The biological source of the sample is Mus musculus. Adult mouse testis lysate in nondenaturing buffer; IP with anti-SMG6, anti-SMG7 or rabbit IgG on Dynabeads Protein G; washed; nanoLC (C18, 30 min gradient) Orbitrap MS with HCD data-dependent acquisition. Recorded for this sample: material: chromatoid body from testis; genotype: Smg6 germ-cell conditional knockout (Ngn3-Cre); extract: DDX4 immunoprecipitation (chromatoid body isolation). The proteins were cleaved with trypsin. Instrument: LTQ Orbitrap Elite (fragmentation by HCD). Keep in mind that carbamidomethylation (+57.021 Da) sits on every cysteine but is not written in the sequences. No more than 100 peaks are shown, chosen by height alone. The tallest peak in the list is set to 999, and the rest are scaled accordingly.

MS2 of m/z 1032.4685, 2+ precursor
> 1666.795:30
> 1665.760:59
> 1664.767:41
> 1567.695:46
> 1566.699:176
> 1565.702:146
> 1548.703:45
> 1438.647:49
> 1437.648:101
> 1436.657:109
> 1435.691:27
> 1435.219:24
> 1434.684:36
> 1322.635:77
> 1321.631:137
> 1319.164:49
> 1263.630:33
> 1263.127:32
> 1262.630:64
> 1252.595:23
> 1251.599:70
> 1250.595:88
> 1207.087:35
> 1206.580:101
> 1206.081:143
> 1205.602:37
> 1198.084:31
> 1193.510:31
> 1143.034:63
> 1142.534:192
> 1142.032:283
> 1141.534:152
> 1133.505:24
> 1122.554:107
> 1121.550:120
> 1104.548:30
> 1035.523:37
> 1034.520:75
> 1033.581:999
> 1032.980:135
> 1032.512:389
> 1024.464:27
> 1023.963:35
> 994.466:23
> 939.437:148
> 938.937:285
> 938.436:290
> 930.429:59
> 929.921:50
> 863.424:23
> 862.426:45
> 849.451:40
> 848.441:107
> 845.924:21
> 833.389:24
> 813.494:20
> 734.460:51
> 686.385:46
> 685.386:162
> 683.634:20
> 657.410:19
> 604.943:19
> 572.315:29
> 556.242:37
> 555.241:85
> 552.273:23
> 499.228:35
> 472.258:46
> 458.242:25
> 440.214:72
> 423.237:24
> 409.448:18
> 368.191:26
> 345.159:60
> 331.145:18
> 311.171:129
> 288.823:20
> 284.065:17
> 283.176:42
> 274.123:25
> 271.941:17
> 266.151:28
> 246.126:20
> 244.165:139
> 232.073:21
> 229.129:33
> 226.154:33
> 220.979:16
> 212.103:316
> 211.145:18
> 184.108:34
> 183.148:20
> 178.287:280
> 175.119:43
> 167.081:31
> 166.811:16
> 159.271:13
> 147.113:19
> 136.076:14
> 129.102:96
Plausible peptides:
1) GMPNVEDAESWYGRPMPK (99%)
PTMs: none
Formula: C90H134N24O28S2
Monoisotopic mass: 2062.9241 Da
Share of listed intensity explained: 38%
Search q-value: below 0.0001
Neutral mass: 2062.922 Da
Peak annotations: {"147.113": "y1", "244.165": "y2", "472.258": "y4", "848.441": "y7", "1034.520": "y8", "1121.550": "y9", "1250.595": "y10", "1321.631": "y11", "1436.657": "y12", "1565.702": "y13", "1664.767": "y14", "938.436": "y16++", "499.228": "b5", "129.102": "y1-H2O", "226.154": "y2-H2O", "552.273": "y9-H2O++", "929.921": "y16-NH3++", "311.171": "internal-PNV", "440.214": "internal-PNVE", "555.241": "internal-PNVED", "136.076": "imm. Y", "556.242": "internal-PNVED isotope", "849.451": "y7 isotope", "930.429": "y16-NH3++ isotope", "938.937": "y16++ isotope", "939.437": "y16++ 2nd isotope", "1035.523": "y8 isotope", "1122.554": "y9 isotope", "1251.599": "y10 isotope", "1252.595": "y10 2nd isotope", "1322.635": "y11 isotope", "1566.699": "y13 isotope", "1567.695": "y13 2nd isotope", "1665.760": "y14 isotope"}